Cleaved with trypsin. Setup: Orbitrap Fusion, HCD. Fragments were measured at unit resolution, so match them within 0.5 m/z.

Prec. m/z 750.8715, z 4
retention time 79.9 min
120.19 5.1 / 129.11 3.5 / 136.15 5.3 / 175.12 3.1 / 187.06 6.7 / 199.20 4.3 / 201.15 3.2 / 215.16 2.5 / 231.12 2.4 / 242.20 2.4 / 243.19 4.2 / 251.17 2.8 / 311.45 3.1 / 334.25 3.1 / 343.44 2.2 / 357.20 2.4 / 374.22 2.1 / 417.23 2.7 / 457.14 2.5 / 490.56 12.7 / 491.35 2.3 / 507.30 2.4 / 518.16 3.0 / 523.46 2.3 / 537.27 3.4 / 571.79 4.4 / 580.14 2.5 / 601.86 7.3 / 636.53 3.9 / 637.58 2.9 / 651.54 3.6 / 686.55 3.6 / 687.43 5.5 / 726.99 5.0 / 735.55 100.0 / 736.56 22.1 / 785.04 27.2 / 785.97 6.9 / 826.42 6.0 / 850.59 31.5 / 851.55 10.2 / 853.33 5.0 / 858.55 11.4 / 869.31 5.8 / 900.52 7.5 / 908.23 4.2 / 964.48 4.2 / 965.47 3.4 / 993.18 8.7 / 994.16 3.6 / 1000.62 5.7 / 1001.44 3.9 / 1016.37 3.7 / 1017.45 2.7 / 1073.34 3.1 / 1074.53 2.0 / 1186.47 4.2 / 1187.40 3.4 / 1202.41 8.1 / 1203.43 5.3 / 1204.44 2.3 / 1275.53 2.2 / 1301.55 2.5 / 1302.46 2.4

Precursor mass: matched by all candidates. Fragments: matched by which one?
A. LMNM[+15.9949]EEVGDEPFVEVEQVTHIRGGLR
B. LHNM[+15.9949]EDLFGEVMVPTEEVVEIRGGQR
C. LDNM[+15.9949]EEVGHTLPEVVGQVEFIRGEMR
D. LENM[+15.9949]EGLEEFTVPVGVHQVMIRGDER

The answer is B. Matched b and y fragment ions: 3 for A, 25 for B, 7 for C and 3 for D.

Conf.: firm
Assignments: 120.19 -> imm. F, 175.12 -> y(1), 251.17 -> b(2), 417.23 -> y(4), 490.56 -> y(13) 3+, 537.27 -> b(9) 2+, 686.55 -> y(6), 735.55 -> y(13) 2+, 785.04 -> y(14) 2+, 850.59 -> y(15) 2+, 869.31 -> b(7), 964.48 -> y(17) 2+, 993.18 -> y(18) 2+, 1016.37 -> b(8), 1017.45 -> b(8) M+1, 1073.34 -> b(9), 1074.53 -> b(9) M+1, 1202.41 -> b(10), 1203.43 -> b(10) M+1, 1301.55 -> b(11), 1302.46 -> b(11) M+1